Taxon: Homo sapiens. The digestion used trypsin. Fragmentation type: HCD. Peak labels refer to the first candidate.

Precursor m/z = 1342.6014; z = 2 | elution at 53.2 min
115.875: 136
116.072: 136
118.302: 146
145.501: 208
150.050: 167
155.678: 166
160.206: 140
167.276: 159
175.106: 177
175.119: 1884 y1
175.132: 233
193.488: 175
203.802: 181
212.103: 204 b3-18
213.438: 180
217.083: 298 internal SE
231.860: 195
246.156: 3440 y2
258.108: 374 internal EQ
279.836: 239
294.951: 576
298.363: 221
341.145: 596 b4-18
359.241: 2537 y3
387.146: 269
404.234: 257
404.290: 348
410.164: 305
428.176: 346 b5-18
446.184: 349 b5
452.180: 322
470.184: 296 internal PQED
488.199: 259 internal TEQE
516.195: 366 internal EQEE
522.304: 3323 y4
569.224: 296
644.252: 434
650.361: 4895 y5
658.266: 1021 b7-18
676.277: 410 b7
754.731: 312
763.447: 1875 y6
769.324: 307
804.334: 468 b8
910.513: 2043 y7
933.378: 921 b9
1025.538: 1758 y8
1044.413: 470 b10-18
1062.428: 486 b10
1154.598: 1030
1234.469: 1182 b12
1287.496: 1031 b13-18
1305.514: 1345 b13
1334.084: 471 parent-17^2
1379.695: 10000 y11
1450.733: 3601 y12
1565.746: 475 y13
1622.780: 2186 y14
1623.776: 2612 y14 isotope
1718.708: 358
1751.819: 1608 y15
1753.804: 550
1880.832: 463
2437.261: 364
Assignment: AASESTEQEEGDAPQEDFIQYIAR (high)
PTMs: none | Precursor mass error: -0.1 ppm | Matched intensity: 85% | Backbone bonds with an ion: 16 of 23 | Protein: Voltage-dependent calcium channel beta subunit-associated regulatory protein (CBARP, Q8N350) | Location: 339-362 | Taxon: Homo sapiens | Measured neutral mass: 2683.188 Da